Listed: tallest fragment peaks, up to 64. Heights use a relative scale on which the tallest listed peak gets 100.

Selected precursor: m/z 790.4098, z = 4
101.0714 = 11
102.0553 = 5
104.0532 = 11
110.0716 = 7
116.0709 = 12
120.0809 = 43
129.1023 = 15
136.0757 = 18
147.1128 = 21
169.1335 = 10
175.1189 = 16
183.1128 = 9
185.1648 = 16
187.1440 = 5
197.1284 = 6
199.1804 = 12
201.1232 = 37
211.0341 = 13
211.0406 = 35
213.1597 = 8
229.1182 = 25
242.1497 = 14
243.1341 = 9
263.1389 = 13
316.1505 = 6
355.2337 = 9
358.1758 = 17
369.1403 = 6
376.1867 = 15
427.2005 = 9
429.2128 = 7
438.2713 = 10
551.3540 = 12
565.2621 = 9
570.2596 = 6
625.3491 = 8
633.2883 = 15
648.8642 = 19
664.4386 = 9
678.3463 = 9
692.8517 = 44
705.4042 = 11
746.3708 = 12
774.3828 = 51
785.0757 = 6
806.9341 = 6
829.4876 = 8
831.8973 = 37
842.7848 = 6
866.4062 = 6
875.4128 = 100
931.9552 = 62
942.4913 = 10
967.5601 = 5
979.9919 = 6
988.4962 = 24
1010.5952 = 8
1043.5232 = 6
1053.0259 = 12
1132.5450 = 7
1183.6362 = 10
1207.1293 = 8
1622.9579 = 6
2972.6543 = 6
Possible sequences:
- EVFAGELPVLQLLSDYPRPPVQSFEGDR	high, 90%
Monoisotopic mass: 3157.6084 Da
Intensity explained: 70%
Backbone bonds with an ion: 12 of 27
Species: Bacillus subtilis
Observed mass: 3157.610 Da
Order taken from the database: E1-V2, A4-E6, P8-V9, L10-Q11, P17-D27
Peak labels:
  101.0714 imm Q
  102.0553 a1
  120.0809 imm F
  136.0757 imm Y
  169.1335 internal PV-CO
  175.1189 y1
  185.1648 internal VL-CO
  197.1284 internal PV
  201.1232 a2
  213.1597 internal VL
  229.1182 b2
  242.1497 internal LQ
  243.1341 internal EL
  316.1505 internal LSD
  355.2337 internal LQL
  358.1758 b3-H2O
  376.1867 b3
  429.2128 b4-H2O
  438.2713 internal PVLQ
  551.3540 internal PVLQL
  633.2883 b6
  664.4386 internal PVLQLL
  692.8517 y12^2
  746.3708 b7
  774.3828 y13^2
  831.8973 y14^2
  842.7848 y22^3
  866.4062 y15-H2O^2
  875.4128 y15^2
  931.9552 y16^2
  942.4913 b9
  979.9919 y17-NH3^2
  988.4962 y17^2
  1043.5232 y18-H2O^2
  1183.6362 b11
  1207.1293 y21^2

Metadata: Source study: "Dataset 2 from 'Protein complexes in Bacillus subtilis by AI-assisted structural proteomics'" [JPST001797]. The sample was obtained from Bacillus subtilis subsp. subtilis str. 168. In-cell DSSO crosslinking, lysis, insoluble debris fraction, tryptic digestion, SCX enrichment/fractionation then peptide SEC; LC-MS/MS on Q Exactive HF with Ultimate 3000 UHPLC. The proteins were cleaved with trypsin. Which instrument? Q Exactive HF.